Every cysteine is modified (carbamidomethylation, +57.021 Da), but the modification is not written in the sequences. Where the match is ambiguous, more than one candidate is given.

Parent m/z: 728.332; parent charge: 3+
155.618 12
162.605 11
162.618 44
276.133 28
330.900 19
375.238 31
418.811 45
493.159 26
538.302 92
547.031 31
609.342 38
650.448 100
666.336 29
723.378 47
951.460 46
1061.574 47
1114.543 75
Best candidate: SSYDVFQLEYNNNAYSLR, probable
Elemental formula: C97H139N25O33 | Theoretical neutral mass: 2181.9967 Da | Intensity explained: 46% | Bonds covered: 6 of 17 | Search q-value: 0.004 | Precursor neutral mass: 2181.974 Da | Residues whose order the peaks leave open: S1-E9, S16-R18
Peak identities:
375.238,y_3+
538.302,y_4+
609.342,y_5+
723.378,y_6+
951.460,y_8+
1114.543,y_9+

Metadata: This one is from Carassius carassius. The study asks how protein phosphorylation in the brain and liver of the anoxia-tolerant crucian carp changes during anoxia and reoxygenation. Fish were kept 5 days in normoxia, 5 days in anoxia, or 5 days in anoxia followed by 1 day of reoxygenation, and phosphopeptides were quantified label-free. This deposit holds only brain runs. Brain tissue lysed, acetone-precipitated, reduced, alkylated and trypsin-digested; phosphopeptides enriched on TiO2; nano-LC C18 50 cm, 180 min gradient; Q Exactive data-dependent top-10 HCD, label-free quantitation. Recorded for this sample: material: brain; extract: phosphopeptides (TiO2 enrichment). Protease for the digest: trypsin. The measurements were made on Q Exactive.